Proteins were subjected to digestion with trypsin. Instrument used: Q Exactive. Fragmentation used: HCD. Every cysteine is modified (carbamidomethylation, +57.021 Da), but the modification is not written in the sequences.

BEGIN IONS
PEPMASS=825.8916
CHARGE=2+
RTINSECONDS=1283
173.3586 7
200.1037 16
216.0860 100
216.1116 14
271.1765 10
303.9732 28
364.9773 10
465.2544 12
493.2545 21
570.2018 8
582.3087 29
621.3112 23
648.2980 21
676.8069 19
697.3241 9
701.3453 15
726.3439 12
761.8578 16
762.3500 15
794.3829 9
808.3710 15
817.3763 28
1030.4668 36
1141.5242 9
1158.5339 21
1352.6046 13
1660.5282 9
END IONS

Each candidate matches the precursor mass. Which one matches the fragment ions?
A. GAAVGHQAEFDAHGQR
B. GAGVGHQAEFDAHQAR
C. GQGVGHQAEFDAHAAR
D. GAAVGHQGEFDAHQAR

Chosen: D (GAAVGHQGEFDAHQAR).

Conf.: 99%
Ions assigned: b(3) 200.1037 | a(6) 465.2544 | b(6) 493.2545 | y(5) 582.3087 | b(7) 621.3112 | y(11)++ 648.2980 | y(12)++ 676.8069 | y(6) 697.3241 | y(13)++ 726.3439 | y(14)++ 761.8578 | precursor-NH3++ 817.3763 | y(9) 1030.4668 | y(10) 1158.5339 | y(12) 1352.6046